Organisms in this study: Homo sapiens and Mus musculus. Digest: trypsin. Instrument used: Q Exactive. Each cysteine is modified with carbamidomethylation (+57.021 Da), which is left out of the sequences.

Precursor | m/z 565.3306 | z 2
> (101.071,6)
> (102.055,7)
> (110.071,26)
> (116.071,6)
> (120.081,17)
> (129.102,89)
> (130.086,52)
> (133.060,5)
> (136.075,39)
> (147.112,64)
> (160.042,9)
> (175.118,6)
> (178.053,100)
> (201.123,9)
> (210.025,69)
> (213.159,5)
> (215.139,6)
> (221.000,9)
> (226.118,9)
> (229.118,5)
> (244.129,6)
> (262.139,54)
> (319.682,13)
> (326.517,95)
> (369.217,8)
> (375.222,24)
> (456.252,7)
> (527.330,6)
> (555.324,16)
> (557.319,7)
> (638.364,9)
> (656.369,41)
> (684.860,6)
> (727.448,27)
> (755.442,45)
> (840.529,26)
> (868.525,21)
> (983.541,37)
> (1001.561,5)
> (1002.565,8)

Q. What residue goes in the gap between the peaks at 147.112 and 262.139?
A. gap=115.027; residue=aspartate (D); residue mass=115.027

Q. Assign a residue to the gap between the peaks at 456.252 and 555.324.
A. The two peaks differ by 99.072; this matches valine (V), residue mass 99.068.

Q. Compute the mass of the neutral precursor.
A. Computed: 1128.647 Da. Method: (m/z − 1.00728) × 2.

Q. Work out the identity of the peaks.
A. 129.102: y_1-H2O; 147.112: y_1; 262.139: y_2; 130.086: y_1-NH3; 755.442: b_7; 656.369: b_6; 983.541: b_9; 727.448: a_7; 840.529: a_8; 375.222: y_3; 868.525: b_8; 555.324: b_5; 319.682: b_6-H2O^2+; 638.364: b_6-H2O; 201.123: internal VT; 369.217: b_7-H2O^2+; 456.252: b_4; 102.055: Imm-E; 557.319: y_5-H2O; 244.129: y_2-H2O; 527.330: a_5; 229.118: internal LD; 213.159: internal LV

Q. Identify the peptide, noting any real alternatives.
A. RGELVTVLDK (high, 99%)

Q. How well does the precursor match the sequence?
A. Calculated m/z: 565.3324; error: -3.2 ppm.